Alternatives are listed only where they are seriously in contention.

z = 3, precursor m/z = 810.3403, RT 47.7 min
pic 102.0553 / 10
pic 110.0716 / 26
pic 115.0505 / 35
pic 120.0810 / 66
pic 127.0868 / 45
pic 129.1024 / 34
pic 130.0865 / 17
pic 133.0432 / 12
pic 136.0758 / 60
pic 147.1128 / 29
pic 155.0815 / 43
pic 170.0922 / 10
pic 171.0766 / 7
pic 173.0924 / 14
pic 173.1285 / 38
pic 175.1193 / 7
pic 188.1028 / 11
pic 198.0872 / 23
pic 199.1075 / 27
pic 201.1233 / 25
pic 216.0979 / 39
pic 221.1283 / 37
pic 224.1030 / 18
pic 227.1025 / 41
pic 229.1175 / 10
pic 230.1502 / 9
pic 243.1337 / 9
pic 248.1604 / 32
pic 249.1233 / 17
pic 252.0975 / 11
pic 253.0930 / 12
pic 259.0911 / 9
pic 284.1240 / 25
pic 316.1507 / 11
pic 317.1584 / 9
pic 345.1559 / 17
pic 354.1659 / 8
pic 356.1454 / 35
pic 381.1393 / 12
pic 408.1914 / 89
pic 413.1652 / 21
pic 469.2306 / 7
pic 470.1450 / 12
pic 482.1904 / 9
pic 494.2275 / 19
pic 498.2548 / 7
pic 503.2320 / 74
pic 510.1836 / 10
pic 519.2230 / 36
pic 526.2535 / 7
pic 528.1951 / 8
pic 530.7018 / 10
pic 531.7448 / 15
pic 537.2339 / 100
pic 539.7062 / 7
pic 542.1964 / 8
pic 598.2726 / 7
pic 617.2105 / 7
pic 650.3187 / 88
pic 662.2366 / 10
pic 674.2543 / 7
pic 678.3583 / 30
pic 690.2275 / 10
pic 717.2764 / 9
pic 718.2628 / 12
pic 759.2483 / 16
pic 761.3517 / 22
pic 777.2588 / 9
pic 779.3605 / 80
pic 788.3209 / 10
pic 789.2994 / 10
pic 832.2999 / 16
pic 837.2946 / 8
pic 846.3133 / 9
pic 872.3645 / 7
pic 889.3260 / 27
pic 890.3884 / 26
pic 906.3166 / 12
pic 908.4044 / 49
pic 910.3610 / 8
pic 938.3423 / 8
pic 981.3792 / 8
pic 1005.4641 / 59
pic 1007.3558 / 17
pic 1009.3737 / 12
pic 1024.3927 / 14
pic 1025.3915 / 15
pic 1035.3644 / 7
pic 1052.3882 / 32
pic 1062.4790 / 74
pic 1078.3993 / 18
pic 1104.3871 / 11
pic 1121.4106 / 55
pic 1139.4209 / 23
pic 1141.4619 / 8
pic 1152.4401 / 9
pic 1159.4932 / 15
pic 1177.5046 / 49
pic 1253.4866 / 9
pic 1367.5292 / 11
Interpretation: [Carbamyl]-ATFGC[Carbamidomethyl]HDGYSLDGPEEIEC[Carbamidomethyl]TK
Certainty: favoured
Other possibilities: none
Peaks accounted for: 102.0553 -> E immonium | 110.0716 -> H immonium | 115.0505 -> b1 | 120.0810 -> F immonium | 127.0868 -> internal-GP-CO | 129.1024 -> y1-H2O | 130.0865 -> y1-NH3 | 133.0432 -> C(cam) immonium | 136.0758 -> Y immonium | 147.1128 -> y1 | 155.0815 -> internal-GP | 173.1285 -> internal-SL-CO | 188.1028 -> a2 | 198.0872 -> b2-H2O | 199.1075 -> internal-PE-CO | 201.1233 -> internal-SL | 216.0979 -> b2 | 221.1283 -> internal-TF-CO | 227.1025 -> internal-PE | 229.1175 -> internal-LD | 230.1502 -> y2-H2O | 243.1337 -> internal-EI | 248.1604 -> y2 | 249.1233 -> internal-TF | 253.0930 -> internal-HD | 259.0911 -> internal-EE | 284.1240 -> internal-GPE | 316.1507 -> internal-SLD | 345.1559 -> b3-H2O | 356.1454 -> internal-PEE | 408.1914 -> y3 | 413.1652 -> internal-GPEE | 469.2306 -> internal-PEEI | 470.1450 -> internal-GC[Carbamidomethyl]HD | 494.2275 -> y8-H2O^2+ | 503.2320 -> y8^2+ | 519.2230 -> y4-H2O | 531.7448 -> y9^2+ | 537.2339 -> y4 | 598.2726 -> internal-PEEIE | 650.3187 -> y5 | 717.2764 -> b6 | 761.3517 -> y6-H2O | 779.3605 -> y6 | 832.2999 -> b7 | 889.3260 -> b8 | 890.3884 -> y7-H2O | 908.4044 -> y7 | 1005.4641 -> y8 | 1024.3927 -> a9 | 1025.3915 -> a9 isotope | 1052.3882 -> b9 | 1062.4790 -> y9 | 1121.4106 -> b10-H2O | 1139.4209 -> b10 | 1159.4932 -> y10-H2O | 1177.5046 -> y10 | 1367.5292 -> b12

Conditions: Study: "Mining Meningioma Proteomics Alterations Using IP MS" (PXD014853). The origin of the sample is Homo sapiens. Experimental condition: material: brain tumor tissue lysate; treatment: immunoprecipitation with anti-ANXA2 antibody; extract: ANXA2 immunoprecipitate, SDS-PAGE separated. The protein sample was treated with trypsin for digestion. Fragment spectra were generated by HCD and measured on Q Exactive.